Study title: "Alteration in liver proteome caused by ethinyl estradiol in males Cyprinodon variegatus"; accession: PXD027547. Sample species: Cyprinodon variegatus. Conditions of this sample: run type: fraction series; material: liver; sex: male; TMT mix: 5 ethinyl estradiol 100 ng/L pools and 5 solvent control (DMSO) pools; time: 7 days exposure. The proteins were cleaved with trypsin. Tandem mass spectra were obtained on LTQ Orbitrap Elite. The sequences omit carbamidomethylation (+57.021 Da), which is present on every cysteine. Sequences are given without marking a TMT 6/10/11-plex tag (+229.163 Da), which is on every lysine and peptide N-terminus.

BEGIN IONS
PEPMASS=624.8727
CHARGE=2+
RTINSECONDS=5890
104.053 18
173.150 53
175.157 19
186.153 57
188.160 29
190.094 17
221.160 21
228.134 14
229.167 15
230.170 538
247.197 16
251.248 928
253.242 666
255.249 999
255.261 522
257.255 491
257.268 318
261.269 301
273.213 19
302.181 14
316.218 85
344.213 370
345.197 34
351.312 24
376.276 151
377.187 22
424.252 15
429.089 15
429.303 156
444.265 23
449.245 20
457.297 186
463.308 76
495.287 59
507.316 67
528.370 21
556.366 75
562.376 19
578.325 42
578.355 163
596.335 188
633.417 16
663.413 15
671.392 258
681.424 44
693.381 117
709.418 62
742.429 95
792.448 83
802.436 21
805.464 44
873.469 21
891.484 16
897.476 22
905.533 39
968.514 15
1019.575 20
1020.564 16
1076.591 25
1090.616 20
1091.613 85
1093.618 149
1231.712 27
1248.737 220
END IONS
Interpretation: NIVDAMK (confidence 99%)
Mods: only the fixed ones
Chemical formula: C49[13C]8H99N11[15N]2O15S
Calculated monoisotopic mass: 1247.7313 Da
Precursor error: -0.4 ppm
Intensity explained: 32%
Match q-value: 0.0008
Protein: Biliverdin reductase B (A0A3Q2E5V0)
Position in protein: 94-100
Protein's organism: Cyprinodon variegatus
Neutral mass: 1247.731 Da
Residues the ladder does not order: none
Peaks accounted for: 104.053 immonium M, 230.170 cleaved tag, 316.218 a1, 344.213 b1, 376.276 y1, 429.303 a2, 444.265 y6-H2O++, 457.297 b2, 507.316 y2, 528.370 a3, 556.366 b3, 578.355 y3, 671.392 b4, 693.381 y4, 742.429 b5, 792.448 y5, 873.469 b6, 905.533 y6, 1248.737 precursor
Another precursor seems to contribute: HGATIMGAVGDAVSK, 3+, precursor 624.69. Ions: 424.252 b2, 463.308 y2, 495.287 b3, 562.376 y3, 596.335 b4, 633.417 y4, 709.418 b5, 805.464 y6, 897.476 b7, 968.514 b8